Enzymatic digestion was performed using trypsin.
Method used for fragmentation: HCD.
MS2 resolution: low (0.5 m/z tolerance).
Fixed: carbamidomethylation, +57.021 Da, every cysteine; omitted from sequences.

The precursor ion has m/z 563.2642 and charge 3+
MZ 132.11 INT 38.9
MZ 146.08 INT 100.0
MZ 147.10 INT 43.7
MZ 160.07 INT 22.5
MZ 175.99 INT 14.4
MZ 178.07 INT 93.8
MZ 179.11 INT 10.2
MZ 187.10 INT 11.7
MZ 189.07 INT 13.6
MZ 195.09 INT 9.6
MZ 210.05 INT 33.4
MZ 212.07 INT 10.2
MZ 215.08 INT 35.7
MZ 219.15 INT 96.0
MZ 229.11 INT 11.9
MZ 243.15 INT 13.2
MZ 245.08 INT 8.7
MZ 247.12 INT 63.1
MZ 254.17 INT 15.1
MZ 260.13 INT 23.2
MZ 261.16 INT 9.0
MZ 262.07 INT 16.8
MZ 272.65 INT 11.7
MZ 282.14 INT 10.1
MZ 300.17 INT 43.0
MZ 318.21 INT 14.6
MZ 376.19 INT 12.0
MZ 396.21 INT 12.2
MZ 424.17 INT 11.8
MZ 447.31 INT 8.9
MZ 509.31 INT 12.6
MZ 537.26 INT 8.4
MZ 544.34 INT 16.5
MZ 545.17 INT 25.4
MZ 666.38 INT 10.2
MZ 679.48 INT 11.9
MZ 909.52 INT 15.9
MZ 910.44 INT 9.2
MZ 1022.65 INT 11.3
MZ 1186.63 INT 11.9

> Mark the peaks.
147.10: y1
260.13: y2
195.09: y3++
909.52: y7
1022.65: y8
243.15: b2
300.17: b3
282.14: b3-H2O
215.08: a2
666.38: b7 or y11++
910.44: y7 isotope

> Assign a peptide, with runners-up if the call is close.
{"IEGGDGHLFEDEEIK": 0.99}

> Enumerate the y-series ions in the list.
y1, y2, y3, y7 and y8.

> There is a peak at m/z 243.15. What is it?
Assignment for m/z 243.15: b2, i.e. the first 2 residues (IE), charge 1+.

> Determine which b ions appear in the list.
b2 and b3.

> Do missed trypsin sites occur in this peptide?
There are none.